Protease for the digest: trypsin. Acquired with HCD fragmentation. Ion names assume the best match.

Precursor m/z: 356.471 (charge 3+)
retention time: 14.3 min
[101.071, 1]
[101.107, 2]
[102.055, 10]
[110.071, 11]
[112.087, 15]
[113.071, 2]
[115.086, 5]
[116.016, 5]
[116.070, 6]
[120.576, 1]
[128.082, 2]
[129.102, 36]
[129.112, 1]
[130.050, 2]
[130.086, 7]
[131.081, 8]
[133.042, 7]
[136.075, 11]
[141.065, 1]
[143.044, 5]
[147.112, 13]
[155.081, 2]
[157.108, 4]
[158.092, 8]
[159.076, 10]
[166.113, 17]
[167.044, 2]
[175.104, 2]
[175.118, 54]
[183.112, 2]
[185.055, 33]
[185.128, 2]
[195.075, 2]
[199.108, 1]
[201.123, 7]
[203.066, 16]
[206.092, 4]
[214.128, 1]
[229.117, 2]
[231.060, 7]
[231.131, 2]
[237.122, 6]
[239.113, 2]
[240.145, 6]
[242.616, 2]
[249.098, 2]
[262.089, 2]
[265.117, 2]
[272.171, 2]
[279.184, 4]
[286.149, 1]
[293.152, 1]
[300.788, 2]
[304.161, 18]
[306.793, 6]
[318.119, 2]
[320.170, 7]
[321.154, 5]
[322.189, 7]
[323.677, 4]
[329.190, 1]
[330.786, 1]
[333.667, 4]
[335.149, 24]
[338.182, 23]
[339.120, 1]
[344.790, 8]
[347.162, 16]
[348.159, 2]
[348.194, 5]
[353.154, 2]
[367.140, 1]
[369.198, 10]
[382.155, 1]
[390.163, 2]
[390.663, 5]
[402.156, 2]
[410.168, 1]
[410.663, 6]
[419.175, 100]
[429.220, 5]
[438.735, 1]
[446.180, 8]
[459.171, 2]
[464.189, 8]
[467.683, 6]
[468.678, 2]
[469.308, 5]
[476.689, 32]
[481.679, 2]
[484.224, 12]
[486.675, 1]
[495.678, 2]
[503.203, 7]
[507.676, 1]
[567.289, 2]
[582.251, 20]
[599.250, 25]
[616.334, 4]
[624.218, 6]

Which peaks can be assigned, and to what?
419.175 (y6^2+), 175.118 (y1), 476.689 (y7^2+), 335.149 (y2), 203.066 (a2), 112.087 (R-17 immonium), 102.055 (E immonium), 446.180 (y3-18), 158.092 (y1-17), 464.189 (y3), 133.042 (C(cam) immonium), 231.060 (b2), 503.203 (internal GRC[Carbamidomethyl]E), 467.683 (y7-18^2+), 624.218 (y4), 410.663 (y6-17^2+), 390.663 (y5^2+), 157.108 (y1-18), 318.119 (y2-17), 129.112 (R immonium), 410.168 (y6-18^2+), 382.155 (y5-17^2+)

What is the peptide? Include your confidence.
{"DDGRC[Carbamidomethyl]EC[Carbamidomethyl]R": "99%"}

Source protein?
Laminin subunit gamma-1 (LAMC1, P11047), residues 997 to 1004.

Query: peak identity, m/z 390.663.
It is y5^2+ at m/z 390.663: the last 5 residues (RCECR), charge 2+.

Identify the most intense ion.
The m/z 419.175 peak is y6^2+, meaning the last 6 residues (GRCECR), charge 2+.